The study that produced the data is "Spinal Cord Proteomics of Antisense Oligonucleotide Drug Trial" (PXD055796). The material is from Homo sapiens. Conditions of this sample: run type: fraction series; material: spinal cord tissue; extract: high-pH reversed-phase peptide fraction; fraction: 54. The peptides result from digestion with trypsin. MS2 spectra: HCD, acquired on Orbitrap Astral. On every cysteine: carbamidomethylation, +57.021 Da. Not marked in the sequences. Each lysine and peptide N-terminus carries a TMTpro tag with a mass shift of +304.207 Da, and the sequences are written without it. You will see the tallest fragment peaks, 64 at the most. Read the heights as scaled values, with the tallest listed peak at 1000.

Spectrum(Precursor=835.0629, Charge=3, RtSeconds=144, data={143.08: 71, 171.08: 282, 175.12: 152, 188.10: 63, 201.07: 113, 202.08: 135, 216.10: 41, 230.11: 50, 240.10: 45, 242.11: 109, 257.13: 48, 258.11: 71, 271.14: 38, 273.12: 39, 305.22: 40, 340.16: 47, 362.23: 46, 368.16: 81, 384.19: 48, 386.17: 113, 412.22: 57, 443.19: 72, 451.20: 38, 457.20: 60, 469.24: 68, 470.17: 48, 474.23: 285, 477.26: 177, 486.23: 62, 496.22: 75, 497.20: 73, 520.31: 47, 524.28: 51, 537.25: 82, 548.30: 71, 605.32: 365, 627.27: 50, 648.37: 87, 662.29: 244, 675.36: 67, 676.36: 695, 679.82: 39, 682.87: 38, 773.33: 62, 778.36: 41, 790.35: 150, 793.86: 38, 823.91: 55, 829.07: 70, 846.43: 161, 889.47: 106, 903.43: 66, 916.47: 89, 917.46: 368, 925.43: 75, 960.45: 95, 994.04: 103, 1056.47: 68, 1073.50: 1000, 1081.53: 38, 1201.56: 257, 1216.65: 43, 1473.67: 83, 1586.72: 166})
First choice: GDAGAP[Oxidation]GAP[Oxidation]GSQGAP[Oxidation]GLQGMP[Oxidation]GER, 75%
Peak labels:
175.12 y1 +R
474.23 y4 +P[Oxidation]GE
662.29 y6 +GM
790.35 y7 +Q
903.43 y8 +L
960.45 y9 +G
1073.50 y10 +P[Oxidation]
537.25 y10++
1201.56 y12 +GA
1473.67 y15 +GSQ
1586.72 y16 +P[Oxidation]
793.86 y16++
362.23 b1 +G
477.26 b2 +D
548.30 b3 +A
605.32 b4 +G
676.36 b5 +A
846.43 b7 +P[Oxidation]G
917.46 b8 +A
457.20 y4-NH3
773.33 y7-NH3
1056.47 y10-NH3
520.31 a3
889.47 a8
829.07 p-H2O+++
143.08 int(P[Oxidation]G-CO)
171.08 int(P[Oxidation]G)
188.10 int(SQ-CO)
216.10 int(SQ)
240.10 int(P[Oxidation]GS-H2O)
242.11 int(GAP[Oxidation])
257.13 int(QGA)
258.11 int(P[Oxidation]GS)
273.12 int(GSQ)
386.17 int(P[Oxidation]GSQ)
412.22 int(P[Oxidation]GLQ)
469.24 int(P[Oxidation]GLQG)